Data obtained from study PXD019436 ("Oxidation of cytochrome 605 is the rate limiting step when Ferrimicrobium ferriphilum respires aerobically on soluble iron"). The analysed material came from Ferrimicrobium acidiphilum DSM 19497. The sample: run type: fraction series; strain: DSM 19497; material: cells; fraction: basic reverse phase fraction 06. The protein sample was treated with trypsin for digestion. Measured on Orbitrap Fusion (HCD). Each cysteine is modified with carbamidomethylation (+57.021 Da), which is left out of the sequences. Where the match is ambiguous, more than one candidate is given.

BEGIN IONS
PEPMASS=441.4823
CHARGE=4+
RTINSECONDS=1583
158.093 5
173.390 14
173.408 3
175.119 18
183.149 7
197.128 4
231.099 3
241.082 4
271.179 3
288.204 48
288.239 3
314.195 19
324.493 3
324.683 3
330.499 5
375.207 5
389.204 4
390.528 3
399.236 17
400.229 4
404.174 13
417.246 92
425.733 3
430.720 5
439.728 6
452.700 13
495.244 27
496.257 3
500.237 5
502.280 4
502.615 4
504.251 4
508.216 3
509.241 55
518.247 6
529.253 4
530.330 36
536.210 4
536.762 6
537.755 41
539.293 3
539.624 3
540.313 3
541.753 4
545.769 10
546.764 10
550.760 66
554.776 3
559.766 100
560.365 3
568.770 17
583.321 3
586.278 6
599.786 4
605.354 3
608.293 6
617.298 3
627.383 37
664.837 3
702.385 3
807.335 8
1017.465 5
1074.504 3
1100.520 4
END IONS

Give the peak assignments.
y1-NH3 = 158.093, y1 = 175.119, a2 = 231.099, b2-H2O = 241.082, y2-NH3 = 271.179, y2 = 288.204, y5^2+ = 314.195, y3-H2O = 399.236, b7-H2O^2+ = 404.174, y3 = 417.246, b8-H2O^2+ = 452.700, y13^3+ = 502.280, y13^3+ 13C = 502.615, b9-H2O^2+ = 509.241, b9^2+ = 518.247, y4 = 530.330, b5-H2O = 536.210, b10-H2O^2+ = 559.766, b10^2+ = 568.770, y10^2+ = 605.354, b11-H2O^2+ = 608.293, b11^2+ = 617.298, y5 = 627.383, b12-H2O^2+ = 664.837, y12^2+ = 702.385, b7-H2O = 807.335

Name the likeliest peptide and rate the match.
EETGHDRPLTPLELR [secure, 99%]

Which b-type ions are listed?
b9, b10 and b11.

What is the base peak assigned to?
m/z 559.766, ion b10-H2O^2+, the first 10 residues (EETGHDRPLT), charge 2+ after loss of water.

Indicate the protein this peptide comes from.
Phosphoribosylaminoimidazole-succinocarboxamide synthase (purC2, A0A0D8FVF3), residues 143 to 157.

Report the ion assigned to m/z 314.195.
The annotation at m/z 314.195 is y5^2+, which stands for the last 5 residues (PLELR), charge 2+.